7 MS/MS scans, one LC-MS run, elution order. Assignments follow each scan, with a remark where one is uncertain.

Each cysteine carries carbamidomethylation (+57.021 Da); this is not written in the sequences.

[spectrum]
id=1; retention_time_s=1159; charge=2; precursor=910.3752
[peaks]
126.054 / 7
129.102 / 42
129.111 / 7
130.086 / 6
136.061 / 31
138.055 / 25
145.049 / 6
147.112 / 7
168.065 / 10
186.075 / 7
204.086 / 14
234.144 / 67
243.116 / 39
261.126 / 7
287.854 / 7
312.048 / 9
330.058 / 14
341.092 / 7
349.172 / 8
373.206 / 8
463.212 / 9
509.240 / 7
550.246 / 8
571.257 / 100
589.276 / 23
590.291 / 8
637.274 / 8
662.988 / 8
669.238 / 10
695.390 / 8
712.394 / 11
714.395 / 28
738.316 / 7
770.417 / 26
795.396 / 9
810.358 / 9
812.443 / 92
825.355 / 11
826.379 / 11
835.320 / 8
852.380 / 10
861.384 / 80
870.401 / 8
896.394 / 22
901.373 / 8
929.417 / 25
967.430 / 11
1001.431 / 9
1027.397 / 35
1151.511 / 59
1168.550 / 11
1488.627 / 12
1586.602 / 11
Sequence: SSGRNS[+79.9663]PSAASTSSNDSK - 0.65; or S[+79.9663]SGRNSPSAASTSSNDSK - 0.15; or SS[+79.9663]GRNSPSAASTSSNDSK - 0.15
Too few site-determining ions to place the modification firmly.
Fragment annotation, taking the likeliest candidate: {"129.102": "y1-H2O", "130.086": "y1-NH3", "147.112": "y1", "234.144": "y2", "349.172": "y3", "463.212": "y4", "550.246": "y5", "571.257": "b6-H3PO4", "637.274": "y6", "669.238": "b6", "738.316": "y7", "825.355": "y8", "826.379": "b9-H3PO4", "861.384": "p-H3PO4++", "896.394": "y9", "901.373": "p-H2O++", "967.430": "y10", "1151.511": "y12", "1488.627": "b16-H3PO4", "1586.602": "b16"}

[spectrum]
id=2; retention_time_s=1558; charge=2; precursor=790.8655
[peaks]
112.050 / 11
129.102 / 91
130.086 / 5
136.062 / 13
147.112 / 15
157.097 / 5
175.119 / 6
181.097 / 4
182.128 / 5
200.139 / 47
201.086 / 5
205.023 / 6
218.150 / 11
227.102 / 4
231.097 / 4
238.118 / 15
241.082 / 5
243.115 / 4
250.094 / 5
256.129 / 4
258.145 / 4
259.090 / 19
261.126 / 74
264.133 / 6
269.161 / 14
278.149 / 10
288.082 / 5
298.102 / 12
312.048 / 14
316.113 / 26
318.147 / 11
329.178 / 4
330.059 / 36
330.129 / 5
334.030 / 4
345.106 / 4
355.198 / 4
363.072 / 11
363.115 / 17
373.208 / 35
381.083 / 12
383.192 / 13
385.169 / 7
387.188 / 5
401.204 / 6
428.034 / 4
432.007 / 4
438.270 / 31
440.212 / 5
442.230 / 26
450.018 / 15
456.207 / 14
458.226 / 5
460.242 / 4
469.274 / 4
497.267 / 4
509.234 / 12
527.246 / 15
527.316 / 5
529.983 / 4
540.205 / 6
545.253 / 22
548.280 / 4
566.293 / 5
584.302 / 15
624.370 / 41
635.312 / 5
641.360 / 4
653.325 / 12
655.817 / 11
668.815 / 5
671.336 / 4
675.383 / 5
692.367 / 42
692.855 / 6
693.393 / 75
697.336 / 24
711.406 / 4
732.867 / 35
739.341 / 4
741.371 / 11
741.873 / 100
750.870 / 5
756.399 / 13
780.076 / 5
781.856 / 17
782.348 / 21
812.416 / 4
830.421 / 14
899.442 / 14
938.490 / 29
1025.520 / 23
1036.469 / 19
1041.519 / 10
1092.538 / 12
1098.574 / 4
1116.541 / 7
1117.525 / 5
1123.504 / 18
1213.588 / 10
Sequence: EEAKSPAEAKS[+79.9663]PEK - 0.99
PTMs: phosphorylation on S11
Chemical formula: C63H106N17O28P
Explained intensity: 38%
Fragment annotation: {"129.102": "y1-H2O", "130.086": "y1-NH3", "147.112": "y1", "231.097": "a2", "238.118": "int(SPA-H2O)", "241.082": "b2-H2O", "256.129": "int(SPA)", "258.145": "y2-H2O", "259.090": "b2", "330.129": "b3", "355.198": "y3-H2O", "373.208": "y3", "385.169": "int(SPAE)", "440.212": "b4-H2O", "442.230": "y4-H3PO4", "458.226": "b4", "497.267": "int(PAEAK)", "527.246": "b5-H2O", "540.205": "y4", "545.253": "b5", "641.360": "y6-H3PO4", "668.815": "b13-H3PO4++", "739.341": "y6", "741.873": "p-H3PO4++", "781.856": "p-H2O++", "782.348": "p-NH3++", "938.490": "y9-H3PO4", "1025.520": "y10-H3PO4", "1036.469": "y9", "1041.519": "b10", "1123.504": "y10"}

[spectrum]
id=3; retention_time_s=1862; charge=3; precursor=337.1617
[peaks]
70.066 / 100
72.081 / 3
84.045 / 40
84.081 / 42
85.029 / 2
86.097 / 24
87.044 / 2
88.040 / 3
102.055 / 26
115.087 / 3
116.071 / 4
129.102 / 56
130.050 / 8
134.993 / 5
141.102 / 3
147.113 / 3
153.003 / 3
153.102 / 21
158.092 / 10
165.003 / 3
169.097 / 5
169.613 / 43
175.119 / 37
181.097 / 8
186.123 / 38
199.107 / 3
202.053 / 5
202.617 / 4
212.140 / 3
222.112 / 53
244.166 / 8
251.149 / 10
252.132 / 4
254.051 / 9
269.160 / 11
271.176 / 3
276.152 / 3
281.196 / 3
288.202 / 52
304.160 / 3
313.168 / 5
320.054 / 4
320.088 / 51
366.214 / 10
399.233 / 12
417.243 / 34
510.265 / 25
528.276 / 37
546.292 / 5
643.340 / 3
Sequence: GKT[+79.9663]PEEIR - 0.99
PTMs: phosphorylation on T3
Chemical formula: C39H69N12O17P
Explained intensity: 58%
Fragment annotation: {"70.066": "immonium P", "84.045": "immonium E-H2O", "84.081": "immonium K-NH3", "86.097": "immonium L/I", "102.055": "immonium E", "158.092": "y1-NH3", "169.097": "b2-NH3", "175.119": "y1", "186.123": "b2", "269.160": "b3-H3PO4", "271.176": "y2-NH3", "288.202": "y2", "313.168": "y5-H2O++", "366.214": "b4-H3PO4", "399.233": "y3-H2O", "417.243": "y3", "528.276": "y4-H2O", "546.292": "y4", "643.340": "y5"}

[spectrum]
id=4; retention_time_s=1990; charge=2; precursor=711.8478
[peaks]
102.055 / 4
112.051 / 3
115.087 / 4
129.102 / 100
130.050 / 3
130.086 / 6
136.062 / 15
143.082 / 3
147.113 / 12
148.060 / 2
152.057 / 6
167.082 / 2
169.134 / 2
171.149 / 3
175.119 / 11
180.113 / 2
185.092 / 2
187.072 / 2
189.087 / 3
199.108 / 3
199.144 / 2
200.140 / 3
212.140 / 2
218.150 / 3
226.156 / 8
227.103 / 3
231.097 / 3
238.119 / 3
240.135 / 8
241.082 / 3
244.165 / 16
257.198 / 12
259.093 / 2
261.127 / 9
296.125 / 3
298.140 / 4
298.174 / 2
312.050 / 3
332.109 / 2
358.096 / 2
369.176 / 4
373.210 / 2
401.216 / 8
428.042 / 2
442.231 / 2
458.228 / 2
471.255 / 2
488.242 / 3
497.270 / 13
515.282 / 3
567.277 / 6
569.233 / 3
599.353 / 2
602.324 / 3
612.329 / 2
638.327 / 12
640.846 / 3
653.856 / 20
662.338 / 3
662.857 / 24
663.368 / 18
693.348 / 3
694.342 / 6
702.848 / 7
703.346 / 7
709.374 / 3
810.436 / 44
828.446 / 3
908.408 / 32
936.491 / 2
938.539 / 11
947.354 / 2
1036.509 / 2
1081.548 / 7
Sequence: EEKKPIETGS[+79.9663]PK - 0.85; or EEKKPIET[+79.9663]GSPK - 0.10
Too few site-determining ions to place the modification firmly.
PTMs: phosphorylation on S10
Chemical formula: C58H100N15O24P
Explained intensity: 60%
Fragment annotation, taking the likeliest candidate: {"102.055": "a1", "129.102": "y1-H2O", "130.086": "y1-NH3", "147.113": "y1", "226.156": "y2-H2O", "231.097": "a2", "241.082": "b2-H2O", "244.165": "y2", "259.093": "b2", "369.176": "b3-H2O", "471.255": "y5-H3PO4", "497.270": "b4-H2O", "515.282": "b4", "569.233": "y5", "612.329": "b5", "638.327": "y11-H2O++", "662.857": "p-H3PO4++", "702.848": "p-H2O++", "703.346": "p-H2O++ 13C", "810.436": "y8-H3PO4", "908.408": "y8", "938.539": "y9-H3PO4", "1036.509": "y9", "1081.548": "b10-H3PO4"}

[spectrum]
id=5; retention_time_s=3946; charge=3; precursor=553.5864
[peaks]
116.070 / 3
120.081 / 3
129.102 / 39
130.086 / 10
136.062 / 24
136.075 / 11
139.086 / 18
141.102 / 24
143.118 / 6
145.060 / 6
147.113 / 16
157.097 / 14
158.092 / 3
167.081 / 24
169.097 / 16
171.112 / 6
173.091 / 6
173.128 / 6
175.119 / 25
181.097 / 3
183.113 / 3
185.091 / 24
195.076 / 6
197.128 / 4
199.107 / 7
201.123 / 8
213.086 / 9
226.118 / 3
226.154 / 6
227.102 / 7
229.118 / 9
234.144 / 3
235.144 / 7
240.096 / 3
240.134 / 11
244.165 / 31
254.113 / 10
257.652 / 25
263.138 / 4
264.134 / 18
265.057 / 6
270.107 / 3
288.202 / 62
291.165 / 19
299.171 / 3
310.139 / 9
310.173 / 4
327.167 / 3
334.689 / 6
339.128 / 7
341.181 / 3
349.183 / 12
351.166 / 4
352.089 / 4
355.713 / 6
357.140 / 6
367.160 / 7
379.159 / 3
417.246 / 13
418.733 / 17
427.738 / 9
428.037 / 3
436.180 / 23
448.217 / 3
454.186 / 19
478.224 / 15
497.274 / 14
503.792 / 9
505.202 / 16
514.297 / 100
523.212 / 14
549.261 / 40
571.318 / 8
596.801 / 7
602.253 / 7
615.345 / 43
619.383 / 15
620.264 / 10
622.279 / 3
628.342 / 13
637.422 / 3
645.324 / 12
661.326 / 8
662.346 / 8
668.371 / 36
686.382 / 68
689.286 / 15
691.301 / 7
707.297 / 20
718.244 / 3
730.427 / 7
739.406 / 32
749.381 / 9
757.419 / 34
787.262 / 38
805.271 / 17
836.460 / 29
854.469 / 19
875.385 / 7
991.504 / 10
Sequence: S[+79.9663]PSPPDGSPAATPEIR - 0.75; or SPS[+79.9663]PPDGSPAATPEIR - 0.20
Too few site-determining ions to place the modification firmly.
Fragment annotation, taking the likeliest candidate: {"141.102": "int(PA-CO)", "145.060": "int(GS)", "157.097": "int(PS-CO)", "158.092": "y1-NH3", "167.081": "b2-H3PO4", "169.097": "int(PA)", "171.112": "int(TP-CO)", "173.091": "int(AT)", "175.119": "y1", "181.097": "int(TP-H2O)", "185.091": "int(PS)", "199.107": "int(TP)", "213.086": "int(PD)", "227.102": "int(PE)", "240.134": "int(PAA)", "254.113": "b3-H3PO4", "257.652": "y4++", "265.057": "b2", "270.107": "int(PDG)", "288.202": "y2", "299.171": "y5-H2O++", "310.139": "int(PPD)", "327.167": "int(SPAA)", "334.689": "y6-H2O++", "341.181": "int(PAAT)", "351.166": "b4-H3PO4", "352.089": "b3", "357.140": "int(PDGS)", "367.160": "int(PPDG)", "417.246": "y3", "418.733": "y8-H2O++", "427.738": "y8++", "448.217": "b5-H3PO4", "497.274": "y4-NH3", "514.297": "y4", "596.801": "y12-H2O++", "615.345": "y5", "620.264": "b7-H3PO4", "645.324": "y13-H2O++", "668.371": "y6-H2O", "686.382": "y6", "707.297": "b8-H3PO4", "718.244": "b7", "739.406": "y7-H2O", "757.419": "y7", "787.262": "b8-H2O", "805.271": "b8", "836.460": "y8-H2O", "854.469": "y8", "875.385": "b10-H3PO4"}

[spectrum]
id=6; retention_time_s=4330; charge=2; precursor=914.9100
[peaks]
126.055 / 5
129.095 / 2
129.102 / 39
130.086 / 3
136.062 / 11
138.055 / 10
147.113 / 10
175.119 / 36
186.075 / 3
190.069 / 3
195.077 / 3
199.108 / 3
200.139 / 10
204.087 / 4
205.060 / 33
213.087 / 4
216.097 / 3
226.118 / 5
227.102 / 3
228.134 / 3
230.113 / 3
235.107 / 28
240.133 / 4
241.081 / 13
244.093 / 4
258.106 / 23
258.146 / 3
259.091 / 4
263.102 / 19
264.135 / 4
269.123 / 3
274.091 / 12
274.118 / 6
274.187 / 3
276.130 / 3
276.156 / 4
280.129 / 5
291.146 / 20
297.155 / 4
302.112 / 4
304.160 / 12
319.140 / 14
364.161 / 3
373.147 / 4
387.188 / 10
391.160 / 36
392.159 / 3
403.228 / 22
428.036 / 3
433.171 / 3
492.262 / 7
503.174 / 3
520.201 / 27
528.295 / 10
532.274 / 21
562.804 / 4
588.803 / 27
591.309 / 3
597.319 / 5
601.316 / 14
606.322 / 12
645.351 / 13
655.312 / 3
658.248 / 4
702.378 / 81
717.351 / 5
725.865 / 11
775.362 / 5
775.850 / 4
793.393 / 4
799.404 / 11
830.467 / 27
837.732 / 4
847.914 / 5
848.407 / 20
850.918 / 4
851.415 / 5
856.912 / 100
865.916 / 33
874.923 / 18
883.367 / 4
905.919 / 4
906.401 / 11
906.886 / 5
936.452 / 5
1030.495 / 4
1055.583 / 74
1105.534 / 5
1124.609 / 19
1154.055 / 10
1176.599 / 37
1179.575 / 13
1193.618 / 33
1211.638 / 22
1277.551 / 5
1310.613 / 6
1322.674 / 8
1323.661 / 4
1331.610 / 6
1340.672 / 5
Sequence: DFQESS[+79.9663]PQKGLEVER - 0.99
PTMs: phosphorylation on S6
Chemical formula: C74H118N21O31P
Explained intensity: 45%
Fragment annotation: {"175.119": "y1", "226.118": "int(PQ)", "230.113": "int(QE-CO)", "235.107": "a2", "258.106": "int(QE)", "263.102": "b2", "304.160": "y2", "373.147": "b3-H2O", "391.160": "b3", "403.228": "y3", "503.174": "b4-NH3", "520.201": "b4", "528.295": "y9++", "532.274": "y4", "562.804": "y10-H3PO4++", "606.322": "y11-H3PO4++", "645.351": "y5", "655.312": "y11++", "702.378": "y6", "830.467": "y7", "865.916": "p-H3PO4++", "906.401": "p-NH3++", "1055.583": "y9", "1124.609": "y10-H3PO4", "1211.638": "y11-H3PO4", "1340.672": "y12-H3PO4"}

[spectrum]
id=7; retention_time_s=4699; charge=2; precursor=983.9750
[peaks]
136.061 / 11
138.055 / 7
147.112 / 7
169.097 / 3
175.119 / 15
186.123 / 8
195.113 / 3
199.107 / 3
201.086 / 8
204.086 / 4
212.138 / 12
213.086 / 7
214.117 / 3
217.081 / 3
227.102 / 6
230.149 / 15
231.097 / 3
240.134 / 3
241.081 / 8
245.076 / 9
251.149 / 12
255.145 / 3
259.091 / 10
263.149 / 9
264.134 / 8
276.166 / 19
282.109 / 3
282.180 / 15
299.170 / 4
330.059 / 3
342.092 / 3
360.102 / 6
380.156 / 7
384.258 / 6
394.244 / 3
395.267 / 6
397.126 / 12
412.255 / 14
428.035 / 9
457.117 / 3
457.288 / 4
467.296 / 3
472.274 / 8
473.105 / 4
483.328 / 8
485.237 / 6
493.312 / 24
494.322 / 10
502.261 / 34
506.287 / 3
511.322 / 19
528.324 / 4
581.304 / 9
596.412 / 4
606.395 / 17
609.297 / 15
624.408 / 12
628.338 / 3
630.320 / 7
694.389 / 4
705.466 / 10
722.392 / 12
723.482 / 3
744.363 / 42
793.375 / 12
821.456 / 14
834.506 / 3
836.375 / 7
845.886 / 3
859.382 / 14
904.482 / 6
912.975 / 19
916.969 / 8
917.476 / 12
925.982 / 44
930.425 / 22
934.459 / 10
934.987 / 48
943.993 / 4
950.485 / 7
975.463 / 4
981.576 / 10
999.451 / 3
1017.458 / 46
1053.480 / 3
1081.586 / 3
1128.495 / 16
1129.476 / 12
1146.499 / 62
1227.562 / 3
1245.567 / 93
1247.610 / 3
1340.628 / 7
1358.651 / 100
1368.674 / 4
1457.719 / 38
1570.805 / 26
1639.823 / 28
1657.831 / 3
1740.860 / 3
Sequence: KTS[+79.9663]LVIVESADNQPETR - 0.90; or KT[+79.9663]SLVIVESADNQPETR - 0.05
Too few site-determining ions to place the modification firmly.
PTMs: phosphorylation on S3
Chemical formula: C79H136N23O33P
Explained intensity: 63%
Fragment annotation, taking the likeliest candidate: {"175.119": "y1", "199.107": "int(PE-CO)", "212.138": "b2-H2O", "213.086": "int(ET-H2O)", "217.081": "int(ES)", "227.102": "int(PE)", "230.149": "b2", "231.097": "int(ET)", "276.166": "y2", "299.170": "b3-H3PO4", "380.156": "int(S[+79.9663]LV)", "412.255": "b4-H3PO4", "485.237": "y4-NH3", "502.261": "y4", "511.322": "b5-H3PO4", "581.304": "a5", "609.297": "b5", "624.408": "b6-H3PO4", "630.320": "y5", "723.482": "b7-H3PO4", "744.363": "y6", "821.456": "b7", "859.382": "y7", "930.425": "y8", "934.987": "p-H3PO4++", "950.485": "b8", "975.463": "p-NH3++", "999.451": "y9-H2O", "1017.458": "y9", "1128.495": "y10-H2O", "1129.476": "y10-NH3", "1146.499": "y10", "1227.562": "y11-H2O", "1245.567": "y11", "1358.651": "y12", "1457.719": "y13", "1570.805": "y14", "1639.823": "y15-H3PO4", "1740.860": "y16-H3PO4"}

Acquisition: Species in the dataset: Macaca mulatta and Rattus norvegicus. The peptides come from proteins digested with trypsin. Source instrument: Q Exactive.